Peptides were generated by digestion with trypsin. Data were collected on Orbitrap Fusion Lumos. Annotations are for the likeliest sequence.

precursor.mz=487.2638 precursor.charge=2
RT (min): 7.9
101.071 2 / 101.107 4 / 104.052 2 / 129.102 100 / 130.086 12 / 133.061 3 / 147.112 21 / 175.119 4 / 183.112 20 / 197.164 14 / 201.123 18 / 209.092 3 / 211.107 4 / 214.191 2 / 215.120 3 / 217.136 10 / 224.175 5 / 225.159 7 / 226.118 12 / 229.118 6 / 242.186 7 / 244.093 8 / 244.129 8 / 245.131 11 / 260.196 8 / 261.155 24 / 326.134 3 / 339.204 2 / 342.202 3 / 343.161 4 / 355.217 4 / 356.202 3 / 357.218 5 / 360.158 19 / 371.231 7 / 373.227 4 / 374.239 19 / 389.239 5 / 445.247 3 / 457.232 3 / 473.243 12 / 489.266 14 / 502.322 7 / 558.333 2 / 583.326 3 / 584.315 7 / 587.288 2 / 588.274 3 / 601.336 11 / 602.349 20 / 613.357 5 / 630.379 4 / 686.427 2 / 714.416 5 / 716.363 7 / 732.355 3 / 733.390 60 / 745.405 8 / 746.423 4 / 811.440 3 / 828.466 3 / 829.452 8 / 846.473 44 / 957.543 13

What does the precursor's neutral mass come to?
972.513 Da, i.e. (m/z − 1.00728) × 2.

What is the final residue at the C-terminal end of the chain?
K, lysine.

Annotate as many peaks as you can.
y1-H2O: 129.102
y1: 147.112
a2: 201.123
y1-NH3: 130.086
y2: 260.196
y6: 745.405
y2-H2O: 242.186
y4: 502.322
y3-H2O: 371.231
b2: 229.118
y5-NH3: 613.357
y3: 389.239
K immonium: 101.107
b2-H2O: 211.107
y5: 630.379
b3-H2O: 326.134
Q immonium: 101.071

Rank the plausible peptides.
{"EVDQIELK": "very high, 99%"}

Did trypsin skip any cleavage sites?
No site was missed.

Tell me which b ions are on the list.
b2.